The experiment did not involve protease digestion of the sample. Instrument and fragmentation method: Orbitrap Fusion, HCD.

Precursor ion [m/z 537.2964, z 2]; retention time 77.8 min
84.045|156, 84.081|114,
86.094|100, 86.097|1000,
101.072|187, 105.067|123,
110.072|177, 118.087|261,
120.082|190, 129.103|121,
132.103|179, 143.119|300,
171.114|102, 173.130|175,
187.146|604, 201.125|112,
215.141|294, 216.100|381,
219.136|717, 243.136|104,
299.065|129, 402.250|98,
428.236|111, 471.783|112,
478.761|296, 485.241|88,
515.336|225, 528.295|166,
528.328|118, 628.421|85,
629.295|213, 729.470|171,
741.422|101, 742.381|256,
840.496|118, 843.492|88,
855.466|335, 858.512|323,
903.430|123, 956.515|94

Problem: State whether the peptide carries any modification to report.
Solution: Nope.

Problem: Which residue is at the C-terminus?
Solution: Valine, i.e. V.

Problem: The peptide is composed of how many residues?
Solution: Residue count: 10.

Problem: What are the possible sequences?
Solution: SQVDAQLLTV, confident

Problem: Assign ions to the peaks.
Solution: 84.045 imm(Q-NH3); 86.097 imm(L/I); 101.072 imm(Q); 118.087 y1; 201.125 y2-H2O; 216.100 b2; 219.136 y2; 528.295 prec-H2O++; 629.295 b6; 741.422 y7-H2O; 742.381 b7; 840.496 y8-H2O; 855.466 b8; 956.515 b9
Probable co-eluting peptide: TLETIINRL/2 at m/z 536.82, with 132.103 y1; 215.141 b2; 402.250 y3; 515.336 y4; 628.421 y5; 729.470 y6; 858.512 y7